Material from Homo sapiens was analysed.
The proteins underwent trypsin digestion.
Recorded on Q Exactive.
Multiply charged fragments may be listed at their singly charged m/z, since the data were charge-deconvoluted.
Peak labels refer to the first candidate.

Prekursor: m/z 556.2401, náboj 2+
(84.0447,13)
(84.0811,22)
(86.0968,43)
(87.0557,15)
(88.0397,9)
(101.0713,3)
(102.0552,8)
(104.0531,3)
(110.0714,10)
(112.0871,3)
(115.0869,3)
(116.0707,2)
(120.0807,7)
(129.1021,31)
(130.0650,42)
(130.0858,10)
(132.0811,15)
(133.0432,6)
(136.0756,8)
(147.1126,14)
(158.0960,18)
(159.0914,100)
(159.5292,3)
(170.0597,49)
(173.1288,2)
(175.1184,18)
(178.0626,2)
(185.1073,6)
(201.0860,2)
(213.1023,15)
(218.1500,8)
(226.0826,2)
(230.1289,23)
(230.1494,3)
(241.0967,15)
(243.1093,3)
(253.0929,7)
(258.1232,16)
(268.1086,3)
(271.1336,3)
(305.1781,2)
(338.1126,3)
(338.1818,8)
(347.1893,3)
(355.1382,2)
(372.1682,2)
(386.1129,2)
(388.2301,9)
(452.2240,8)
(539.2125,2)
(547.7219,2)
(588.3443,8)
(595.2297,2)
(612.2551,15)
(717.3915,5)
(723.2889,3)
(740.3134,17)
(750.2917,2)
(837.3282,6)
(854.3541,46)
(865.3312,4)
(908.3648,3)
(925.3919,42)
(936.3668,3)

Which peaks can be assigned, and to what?
159.0914 -> imm. W; 854.3541 -> y6; 925.3919 -> y7; 230.1289 -> a2; 175.1184 -> y1; 740.3134 -> y5; 258.1232 -> b2; 612.2551 -> y4; 87.0557 -> imm. N; 84.0447 -> imm. Q-NH3; 452.2240 -> y3; 136.0756 -> imm. Y; 338.1818 -> y2; 133.0432 -> imm. C(cam); 837.3282 -> y6-NH3; 908.3648 -> y7-NH3; 243.1093 -> int NQ; 101.0713 -> imm. Q; 723.2889 -> y5-NH3; 112.0871 -> imm. R-NH3; 355.1382 -> b3-NH3; 372.1682 -> b3; 547.7219 -> precursor-NH3²⁺; 595.2297 -> y4-NH3

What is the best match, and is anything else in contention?
WANQC[Carbamidomethyl]NYR
Reliability: 99%

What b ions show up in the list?
b2 and b3.

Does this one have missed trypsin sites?
No.

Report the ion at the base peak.
At m/z 159.0914 the ion is imm. W, which denotes the immonium ion of tryptophan.